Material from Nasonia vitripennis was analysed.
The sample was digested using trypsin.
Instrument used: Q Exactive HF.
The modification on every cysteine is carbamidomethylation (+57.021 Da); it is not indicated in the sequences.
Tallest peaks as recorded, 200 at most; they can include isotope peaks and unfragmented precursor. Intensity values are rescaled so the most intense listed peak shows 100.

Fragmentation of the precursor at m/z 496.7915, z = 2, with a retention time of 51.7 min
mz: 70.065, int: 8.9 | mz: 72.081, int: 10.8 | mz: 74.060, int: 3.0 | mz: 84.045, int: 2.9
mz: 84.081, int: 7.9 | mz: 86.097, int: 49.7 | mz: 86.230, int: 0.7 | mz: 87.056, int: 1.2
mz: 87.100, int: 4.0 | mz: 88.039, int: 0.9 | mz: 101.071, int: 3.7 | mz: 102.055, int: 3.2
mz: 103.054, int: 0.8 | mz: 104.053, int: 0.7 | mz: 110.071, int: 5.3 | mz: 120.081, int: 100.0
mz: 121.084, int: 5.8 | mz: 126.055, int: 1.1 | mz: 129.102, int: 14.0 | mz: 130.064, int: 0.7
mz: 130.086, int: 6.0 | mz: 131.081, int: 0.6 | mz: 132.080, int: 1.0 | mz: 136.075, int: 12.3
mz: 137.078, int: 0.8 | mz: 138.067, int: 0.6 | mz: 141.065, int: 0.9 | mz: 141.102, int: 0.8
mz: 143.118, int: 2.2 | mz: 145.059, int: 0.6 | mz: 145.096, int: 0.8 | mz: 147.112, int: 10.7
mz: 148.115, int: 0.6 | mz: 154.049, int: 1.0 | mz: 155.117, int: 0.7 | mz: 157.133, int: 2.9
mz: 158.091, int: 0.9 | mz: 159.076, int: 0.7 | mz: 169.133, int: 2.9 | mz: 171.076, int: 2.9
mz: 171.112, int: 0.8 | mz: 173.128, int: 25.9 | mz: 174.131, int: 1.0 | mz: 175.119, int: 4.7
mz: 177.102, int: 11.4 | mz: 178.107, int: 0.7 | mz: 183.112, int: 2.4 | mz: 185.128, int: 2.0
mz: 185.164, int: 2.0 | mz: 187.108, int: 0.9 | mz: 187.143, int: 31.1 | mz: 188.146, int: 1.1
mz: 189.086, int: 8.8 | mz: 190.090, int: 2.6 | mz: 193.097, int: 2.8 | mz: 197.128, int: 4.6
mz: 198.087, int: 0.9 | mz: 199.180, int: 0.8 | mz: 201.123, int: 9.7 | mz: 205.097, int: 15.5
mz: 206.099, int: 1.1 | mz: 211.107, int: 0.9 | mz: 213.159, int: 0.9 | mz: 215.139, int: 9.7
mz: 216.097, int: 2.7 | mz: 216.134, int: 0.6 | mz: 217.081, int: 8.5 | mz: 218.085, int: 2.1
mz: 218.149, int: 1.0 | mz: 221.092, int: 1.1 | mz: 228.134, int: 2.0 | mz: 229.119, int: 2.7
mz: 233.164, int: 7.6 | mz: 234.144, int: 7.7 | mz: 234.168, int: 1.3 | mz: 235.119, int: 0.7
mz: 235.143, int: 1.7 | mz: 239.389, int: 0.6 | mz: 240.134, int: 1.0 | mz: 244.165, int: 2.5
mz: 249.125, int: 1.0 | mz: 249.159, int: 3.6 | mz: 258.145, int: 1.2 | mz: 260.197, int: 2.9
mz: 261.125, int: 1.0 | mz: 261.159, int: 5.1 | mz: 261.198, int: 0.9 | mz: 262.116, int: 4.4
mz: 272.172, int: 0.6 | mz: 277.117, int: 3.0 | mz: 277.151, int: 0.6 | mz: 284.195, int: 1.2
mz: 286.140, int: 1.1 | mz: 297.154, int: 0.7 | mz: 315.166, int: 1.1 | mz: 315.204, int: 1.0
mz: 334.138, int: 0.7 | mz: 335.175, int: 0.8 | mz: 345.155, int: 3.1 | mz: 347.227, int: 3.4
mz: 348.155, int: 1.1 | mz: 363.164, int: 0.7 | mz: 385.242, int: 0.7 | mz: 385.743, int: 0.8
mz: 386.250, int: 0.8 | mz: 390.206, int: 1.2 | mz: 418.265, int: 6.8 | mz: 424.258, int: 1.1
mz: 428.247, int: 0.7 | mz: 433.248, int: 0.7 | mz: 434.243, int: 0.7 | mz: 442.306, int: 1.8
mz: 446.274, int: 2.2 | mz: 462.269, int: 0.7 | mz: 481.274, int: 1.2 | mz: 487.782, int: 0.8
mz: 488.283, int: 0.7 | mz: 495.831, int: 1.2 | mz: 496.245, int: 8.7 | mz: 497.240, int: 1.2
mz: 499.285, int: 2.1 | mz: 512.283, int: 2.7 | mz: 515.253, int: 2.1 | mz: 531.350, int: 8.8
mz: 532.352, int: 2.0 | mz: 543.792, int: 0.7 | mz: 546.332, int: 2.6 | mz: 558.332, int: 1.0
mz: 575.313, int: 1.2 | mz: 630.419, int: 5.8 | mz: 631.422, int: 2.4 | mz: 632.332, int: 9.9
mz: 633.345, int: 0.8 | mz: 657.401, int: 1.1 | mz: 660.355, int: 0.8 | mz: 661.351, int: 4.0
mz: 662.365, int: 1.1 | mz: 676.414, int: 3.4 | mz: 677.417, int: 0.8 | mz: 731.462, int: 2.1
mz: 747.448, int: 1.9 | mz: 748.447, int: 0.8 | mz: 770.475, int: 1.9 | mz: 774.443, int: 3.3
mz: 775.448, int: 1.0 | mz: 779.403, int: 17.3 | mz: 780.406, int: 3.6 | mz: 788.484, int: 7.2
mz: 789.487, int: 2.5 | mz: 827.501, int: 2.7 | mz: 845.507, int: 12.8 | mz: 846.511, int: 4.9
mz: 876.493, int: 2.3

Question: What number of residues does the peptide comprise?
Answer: Length: 10 residues.

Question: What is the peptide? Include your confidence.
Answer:
1. FGGTVIALSK (prob. 99%)

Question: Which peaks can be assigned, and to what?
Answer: 147.112: y1 | 234.144: y2 | 347.227: y3 | 418.265: y4 | 531.350: y5 | 630.419: y6 | 731.462: y7 | 788.484: y8 | 845.507: y9 | 205.097: b2 | 262.116: b3 | 363.164: b4 | 575.313: b6 | 129.102: y1-H2O | 130.086: y1-NH3 | 216.134: y2-H2O | 770.475: y8-H2O | 385.743: y8-H2O 2+ | 827.501: y9-H2O | 345.155: b4-H2O | 177.102: a2 | 487.782: precursor-H2O 2+ | 131.081: internal-GT-CO | 141.065: internal-GT-H2O | 157.133: internal-IA-CO | 159.076: internal-GT | 173.128: internal-TV-CO | 183.112: internal-TV-H2O | 185.128: internal-IA | 185.164: internal-VI-CO | 198.087: internal-GGT-H2O | 201.123: internal-TV | 213.159: internal-VI | 216.097: internal-GGT | 240.134: internal-GTV-H2O | 258.145: internal-GTV | 284.195: internal-VIA | 315.166: internal-GGTV | 385.242: internal-TVIA | 72.081: immonium V | 74.060: immonium T | 84.081: immonium K-NH3 | 86.097: immonium L/I | 120.081: immonium F | 87.100: immonium L/I isotope | 121.084: immonium F isotope | 148.115: y1 isotope | 174.131: internal-TV-CO isotope | 178.107: a2 isotope | 206.099: b2 isotope | 488.283: precursor-H2O 2+ isotope | 532.352: y5 isotope | 631.422: y6 isotope | 789.487: y8 isotope | 846.511: y9 isotope

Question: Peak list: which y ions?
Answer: y1, y2, y3, y4, y5, y6, y7, y8 and y9.

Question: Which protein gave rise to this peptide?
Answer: L-xylulose reductase (107980466, A0A7M7M1Y7), residues 30 to 39; it is shared, with other genes numbering 1.

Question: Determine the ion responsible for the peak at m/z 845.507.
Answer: That's y9 at m/z 845.507, in other words the last 9 residues (GGTVIALSK), charge 1+.

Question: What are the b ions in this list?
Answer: b2, b3, b4 and b6.